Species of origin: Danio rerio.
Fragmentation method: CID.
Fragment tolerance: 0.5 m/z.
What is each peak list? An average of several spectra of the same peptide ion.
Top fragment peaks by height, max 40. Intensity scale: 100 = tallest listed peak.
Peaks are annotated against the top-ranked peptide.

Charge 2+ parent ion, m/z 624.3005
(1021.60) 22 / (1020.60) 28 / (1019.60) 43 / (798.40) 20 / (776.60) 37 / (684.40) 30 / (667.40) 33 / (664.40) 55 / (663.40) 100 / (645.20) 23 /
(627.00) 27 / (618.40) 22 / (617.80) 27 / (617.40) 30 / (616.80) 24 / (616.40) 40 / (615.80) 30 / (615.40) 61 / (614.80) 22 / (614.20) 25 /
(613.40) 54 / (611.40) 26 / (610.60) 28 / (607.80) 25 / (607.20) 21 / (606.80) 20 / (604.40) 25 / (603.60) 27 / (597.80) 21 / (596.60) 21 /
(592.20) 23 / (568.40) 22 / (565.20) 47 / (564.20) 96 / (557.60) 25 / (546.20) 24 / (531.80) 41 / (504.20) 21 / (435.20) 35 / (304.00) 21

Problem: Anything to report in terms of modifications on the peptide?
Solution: Nope.

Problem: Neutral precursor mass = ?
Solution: With 1.00728 as the proton mass, (m/z − 1.00728) × 2 = 1246.586 Da.

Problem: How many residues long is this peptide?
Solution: Number of residues: 10.

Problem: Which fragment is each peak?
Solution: 304.00 (y2+), 435.20 (y3+), 564.20 (y4+), 663.40 (y5+), 776.60 (y6+), 1019.60 (y8+), 684.40 (b6+), 546.20 (y4-H2O+), 568.40 (b5-NH3+), 615.40 (parent-H2O++), 565.20 (y4+ M+1), 664.40 (y5+ M+1), 1020.60 (y8+ M+1)

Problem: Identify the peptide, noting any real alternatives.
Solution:
* VENELVEMER (99%)